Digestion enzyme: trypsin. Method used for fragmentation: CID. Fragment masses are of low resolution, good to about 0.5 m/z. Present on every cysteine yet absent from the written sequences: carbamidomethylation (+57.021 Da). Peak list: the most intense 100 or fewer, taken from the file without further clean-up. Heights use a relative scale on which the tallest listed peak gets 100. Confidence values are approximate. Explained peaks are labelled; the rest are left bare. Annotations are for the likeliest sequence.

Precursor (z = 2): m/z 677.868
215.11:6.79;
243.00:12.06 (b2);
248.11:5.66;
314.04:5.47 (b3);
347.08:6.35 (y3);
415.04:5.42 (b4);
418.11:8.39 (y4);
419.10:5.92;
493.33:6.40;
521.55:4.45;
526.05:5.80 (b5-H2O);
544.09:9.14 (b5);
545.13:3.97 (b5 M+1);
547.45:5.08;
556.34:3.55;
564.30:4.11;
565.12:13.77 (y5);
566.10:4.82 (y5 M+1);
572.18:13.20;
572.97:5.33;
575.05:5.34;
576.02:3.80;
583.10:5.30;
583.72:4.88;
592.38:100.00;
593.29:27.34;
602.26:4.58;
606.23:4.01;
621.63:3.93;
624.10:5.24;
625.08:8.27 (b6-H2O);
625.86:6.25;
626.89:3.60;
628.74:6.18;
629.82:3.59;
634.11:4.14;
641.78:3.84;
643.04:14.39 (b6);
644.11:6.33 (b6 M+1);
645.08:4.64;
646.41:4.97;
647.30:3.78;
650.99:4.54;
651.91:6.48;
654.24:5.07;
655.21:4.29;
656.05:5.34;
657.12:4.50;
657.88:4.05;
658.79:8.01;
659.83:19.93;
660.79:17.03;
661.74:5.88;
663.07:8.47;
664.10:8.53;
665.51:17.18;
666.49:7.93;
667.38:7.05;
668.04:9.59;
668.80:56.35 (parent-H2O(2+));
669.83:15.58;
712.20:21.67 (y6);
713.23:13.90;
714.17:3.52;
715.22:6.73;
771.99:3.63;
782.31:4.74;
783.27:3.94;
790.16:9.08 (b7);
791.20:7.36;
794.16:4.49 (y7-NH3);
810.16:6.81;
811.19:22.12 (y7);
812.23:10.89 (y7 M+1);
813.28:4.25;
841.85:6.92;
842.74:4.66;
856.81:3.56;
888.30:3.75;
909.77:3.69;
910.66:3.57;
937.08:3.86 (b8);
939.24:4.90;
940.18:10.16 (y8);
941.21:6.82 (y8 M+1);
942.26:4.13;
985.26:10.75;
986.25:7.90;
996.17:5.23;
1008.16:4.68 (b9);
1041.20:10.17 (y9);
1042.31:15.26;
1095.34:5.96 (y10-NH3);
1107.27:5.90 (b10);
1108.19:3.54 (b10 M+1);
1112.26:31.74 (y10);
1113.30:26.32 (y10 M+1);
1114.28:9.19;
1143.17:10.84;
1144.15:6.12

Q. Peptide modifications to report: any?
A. None.

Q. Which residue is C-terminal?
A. Lysine (K).

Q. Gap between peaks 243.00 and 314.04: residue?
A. The gap amounts to 71.04; the matching residue is alanine (A) at residue mass 71.04.

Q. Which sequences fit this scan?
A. IEATEVFFAVTK
Certainty: 0.99
Alternatives: none close

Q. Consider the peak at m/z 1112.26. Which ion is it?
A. Identity of m/z 1112.26: y10 - the last 10 residues (ATEVFFAVTK), charge 1+.

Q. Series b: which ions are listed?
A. b2, b3, b4, b5, b6, b7, b8, b9 and b10.

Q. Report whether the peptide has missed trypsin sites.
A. Missed sites: 0.